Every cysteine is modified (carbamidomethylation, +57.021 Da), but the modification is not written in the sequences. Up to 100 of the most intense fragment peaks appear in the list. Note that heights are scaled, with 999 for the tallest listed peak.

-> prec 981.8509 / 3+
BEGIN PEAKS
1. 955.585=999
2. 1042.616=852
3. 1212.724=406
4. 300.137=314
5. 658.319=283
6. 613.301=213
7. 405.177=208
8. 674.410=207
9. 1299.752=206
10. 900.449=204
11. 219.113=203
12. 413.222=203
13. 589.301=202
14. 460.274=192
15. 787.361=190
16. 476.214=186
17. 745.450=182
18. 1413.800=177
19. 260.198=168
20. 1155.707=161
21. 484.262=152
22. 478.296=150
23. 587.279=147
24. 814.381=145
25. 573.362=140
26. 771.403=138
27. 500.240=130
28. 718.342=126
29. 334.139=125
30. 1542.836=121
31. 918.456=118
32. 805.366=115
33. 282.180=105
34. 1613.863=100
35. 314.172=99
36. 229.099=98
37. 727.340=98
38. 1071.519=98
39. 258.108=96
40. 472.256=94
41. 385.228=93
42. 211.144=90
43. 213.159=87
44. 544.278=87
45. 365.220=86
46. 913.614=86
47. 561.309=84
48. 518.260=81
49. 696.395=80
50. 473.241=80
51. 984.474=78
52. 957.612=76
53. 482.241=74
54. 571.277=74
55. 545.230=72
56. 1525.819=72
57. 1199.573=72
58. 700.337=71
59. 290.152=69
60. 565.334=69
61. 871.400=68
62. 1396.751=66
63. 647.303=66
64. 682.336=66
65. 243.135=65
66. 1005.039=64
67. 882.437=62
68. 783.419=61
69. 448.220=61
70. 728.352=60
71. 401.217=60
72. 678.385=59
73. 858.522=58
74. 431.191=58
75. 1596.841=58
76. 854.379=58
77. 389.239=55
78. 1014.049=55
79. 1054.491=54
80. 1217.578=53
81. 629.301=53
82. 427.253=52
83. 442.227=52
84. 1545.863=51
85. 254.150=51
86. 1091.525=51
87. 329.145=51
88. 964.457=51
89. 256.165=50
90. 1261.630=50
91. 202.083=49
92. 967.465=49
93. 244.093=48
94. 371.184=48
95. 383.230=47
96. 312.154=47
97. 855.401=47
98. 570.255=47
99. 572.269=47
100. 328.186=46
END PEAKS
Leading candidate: AFADALESIPMALAENSGLSPLATIAELK
Assignment confidence: 0.99
Alternatives: -
Mods: none
Elemental formula: C131H215N31O43S
Theoretical neutral mass: 2942.5311 Da
Matched intensity: 68%
Cleavages seen: 24 of 28
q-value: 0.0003
Precursor neutral mass: 2942.531 Da
Residues the ladder does not order: A1-F2, P10-A12, L28-K29
Peak labels: 955.585 y9+, 1042.616 y10+, 1212.724 y12+, 300.137 int(PMA), 613.301 int(PMALAE), 405.177 b4+, 674.410 y6+, 1299.752 y13+, 900.449 b9-H2O+, 219.113 b2+, 413.222 int(IPMA), 589.301 b6+, 460.274 y4+, 787.361 b8-H2O+, 476.214 b5+, 745.450 y7+, 1413.800 y14+, 260.198 y2+, 1155.707 y11+, 484.262 int(PMALA), 478.296 y9++, 573.362 y5+, 718.342 b7+, 334.139 int(FAD), 1542.836 y15+, 918.456 b9+, 805.366 b8+, 282.180 int(PLA), 1613.863 y16+, 314.172 int(ALE), 229.099 int(PM), 258.108 int(ADA), 211.144 int(IP), 1525.819 y15-NH3+, 1199.573 b12-H2O+, 700.337 b7-H2O+, 290.152 b3+, 243.135 int(LE), 1005.039 y20-NH3++, 448.220 a5+, 858.522 y8+, 1596.841 y16-NH3+, 389.239 y3+, 1217.578 b12+, 427.253 int(IAEL), 256.165 int(ALA), 202.083 int(NS), 244.093 int(EN), 383.230 int(PLAT)

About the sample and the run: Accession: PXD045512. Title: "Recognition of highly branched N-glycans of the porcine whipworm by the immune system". Sample origin: Trichuris suis. The enzyme used for digestion was trypsin. Data were collected on Q Exactive.